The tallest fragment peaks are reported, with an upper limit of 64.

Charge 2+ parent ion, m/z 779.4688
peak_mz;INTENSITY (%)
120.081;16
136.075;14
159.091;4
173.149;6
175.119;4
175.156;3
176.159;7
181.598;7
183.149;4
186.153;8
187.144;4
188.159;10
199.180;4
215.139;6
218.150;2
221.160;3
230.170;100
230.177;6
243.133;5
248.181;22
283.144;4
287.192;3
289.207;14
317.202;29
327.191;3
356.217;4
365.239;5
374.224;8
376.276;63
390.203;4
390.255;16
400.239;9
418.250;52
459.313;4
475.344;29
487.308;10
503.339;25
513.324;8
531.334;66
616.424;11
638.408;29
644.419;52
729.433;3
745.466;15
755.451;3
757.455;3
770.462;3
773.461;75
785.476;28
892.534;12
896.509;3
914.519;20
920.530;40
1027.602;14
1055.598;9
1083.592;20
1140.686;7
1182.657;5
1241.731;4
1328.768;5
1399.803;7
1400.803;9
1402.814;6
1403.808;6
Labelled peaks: immonium F (120.081); immonium Y (136.075); internal TL-CO (187.144); internal TL (215.139); cleaved tag (230.170); internal LE (243.133); a1+ (289.207); b1+ (317.202); internal LLE (356.217); y1+ (376.276); internal LEF (390.203); a2+ (390.255); b2-H2O+ (400.239); b2+ (418.250); y2+ (475.344); a3+ (503.339); b3-H2O+ (513.324); b3+ (531.334); a4+ (616.424); y3+ (638.408); b4+ (644.419); a5+ (745.466); b5-H2O+ (755.451); precursor-H2O++ (770.462); b5+ (773.461); y4+ (785.476); a6+ (892.534); y5-H2O+ (896.509); y5+ (914.519); b6+ (920.530); y6+ (1027.602); a7+ (1055.598); b7+ (1083.592); y7+ (1140.686); b8+ (1182.657); y8+ (1241.731)
Possible identities:
1) (+229.16)-STLLEFYVK(+229.16)	near certain, 99%
Monoisotopic mass: 1556.9220 Da
Mass error: +0.7 ppm
Intensity explained: 83%
Bond coverage: 8 of 8
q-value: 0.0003
Residues the ladder does not order: none

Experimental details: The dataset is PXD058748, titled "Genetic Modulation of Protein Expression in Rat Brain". Sample organism: Rattus norvegicus. Recorded for this sample: material: whole brain. Protein digestion was performed with trypsin. Instrument: Orbitrap Fusion; fragmentation: HCD.